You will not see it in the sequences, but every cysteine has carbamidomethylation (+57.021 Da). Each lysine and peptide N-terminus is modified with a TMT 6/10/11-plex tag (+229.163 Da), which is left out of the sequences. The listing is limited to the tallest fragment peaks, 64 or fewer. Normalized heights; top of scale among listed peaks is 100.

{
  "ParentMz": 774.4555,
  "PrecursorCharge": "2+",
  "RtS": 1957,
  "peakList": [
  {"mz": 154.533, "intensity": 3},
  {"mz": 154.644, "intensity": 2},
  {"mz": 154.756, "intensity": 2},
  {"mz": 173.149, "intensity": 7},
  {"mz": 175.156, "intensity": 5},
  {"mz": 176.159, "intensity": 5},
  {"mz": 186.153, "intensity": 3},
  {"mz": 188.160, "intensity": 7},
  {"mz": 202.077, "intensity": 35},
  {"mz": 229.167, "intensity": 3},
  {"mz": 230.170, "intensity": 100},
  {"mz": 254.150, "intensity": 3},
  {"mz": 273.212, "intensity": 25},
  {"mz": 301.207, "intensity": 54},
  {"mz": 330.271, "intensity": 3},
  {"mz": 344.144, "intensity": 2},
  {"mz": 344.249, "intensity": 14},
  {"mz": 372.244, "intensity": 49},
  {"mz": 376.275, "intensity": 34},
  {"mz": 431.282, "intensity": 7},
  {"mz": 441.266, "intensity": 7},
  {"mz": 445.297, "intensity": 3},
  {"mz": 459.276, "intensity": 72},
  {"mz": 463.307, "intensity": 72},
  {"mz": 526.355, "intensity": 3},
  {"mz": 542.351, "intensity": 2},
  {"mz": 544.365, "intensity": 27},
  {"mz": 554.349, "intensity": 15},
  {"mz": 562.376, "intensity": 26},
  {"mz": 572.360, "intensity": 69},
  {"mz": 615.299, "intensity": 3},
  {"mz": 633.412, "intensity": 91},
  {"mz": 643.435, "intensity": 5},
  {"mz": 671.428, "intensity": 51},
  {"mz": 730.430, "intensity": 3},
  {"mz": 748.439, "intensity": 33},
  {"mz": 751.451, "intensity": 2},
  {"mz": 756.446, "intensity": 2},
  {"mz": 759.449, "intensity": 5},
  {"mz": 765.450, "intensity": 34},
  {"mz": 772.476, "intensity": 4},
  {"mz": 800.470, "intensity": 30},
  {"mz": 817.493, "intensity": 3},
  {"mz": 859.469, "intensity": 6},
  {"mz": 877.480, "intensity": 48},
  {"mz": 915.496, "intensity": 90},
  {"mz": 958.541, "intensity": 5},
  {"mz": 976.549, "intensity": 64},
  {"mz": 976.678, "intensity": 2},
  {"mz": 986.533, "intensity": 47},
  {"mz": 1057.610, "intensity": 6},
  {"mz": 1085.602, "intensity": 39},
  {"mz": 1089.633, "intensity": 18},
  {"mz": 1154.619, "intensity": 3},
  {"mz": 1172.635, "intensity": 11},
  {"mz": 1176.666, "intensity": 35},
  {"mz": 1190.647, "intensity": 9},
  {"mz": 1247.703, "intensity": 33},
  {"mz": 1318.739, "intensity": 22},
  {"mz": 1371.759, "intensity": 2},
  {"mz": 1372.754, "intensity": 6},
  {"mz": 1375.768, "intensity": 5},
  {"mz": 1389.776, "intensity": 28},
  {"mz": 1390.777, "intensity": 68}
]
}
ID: AASIVEDAVSK (confidence 0.99)
Elemental formula: C62[13C]8H120N14[15N]2O22; Calculated monoisotopic mass: 1546.8972 Da; Precursor error: -0.5 ppm; Matched intensity: 84%; Bond coverage: 10 of 10; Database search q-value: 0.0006; Order not fixed by the main ion series: none
Identified fragments:
| m/z | ion |
|---|---|
| 230.170 | cleaved tag |
| 633.412 | y4 |
| 915.496 | b7 |
| 459.276 | b3 |
| 463.307 | y2 |
| 572.360 | b4 |
| 976.549 | y7 |
| 301.207 | b1 |
| 671.428 | b5 |
| 372.244 | b2 |
| 877.480 | y6 |
| 986.533 | b8 |
| 1085.602 | b9 |
| 1176.666 | y9 |
| 376.275 | y1 |
| 765.450 | precursor-H2O++ |
| 748.439 | y5 |
| 1247.703 | y10 |
| 800.470 | b6 |
| 544.365 | y3-H2O |
| 562.376 | y3 |
| 273.212 | a1 |
| 1089.633 | y8 |
| 554.349 | b4-H2O |
| 344.249 | a2 |
| 1172.635 | b10 |
| 431.282 | a3 |
| 441.266 | b3-H2O |
| 1057.610 | a9 |
| 859.469 | y6-H2O |
| 958.541 | y7-H2O |
| 643.435 | a5 |
| 772.476 | a6 |
| 1154.619 | b10-H2O |
| 730.430 | y5-H2O |
| 445.297 | y2-H2O |
| 344.144 | internal-VED |

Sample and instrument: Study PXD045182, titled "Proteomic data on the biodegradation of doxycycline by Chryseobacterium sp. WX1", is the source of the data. The sample analysed here came from Chryseobacterium sp. P567. Conditions of this sample: strain: WX1; material: cells; time: 24 h; medium: doxycycline degradation medium. Peptides were produced with trypsin as the protease. Acquisition details: instrument Orbitrap Exploris 480, fragmentation HCD.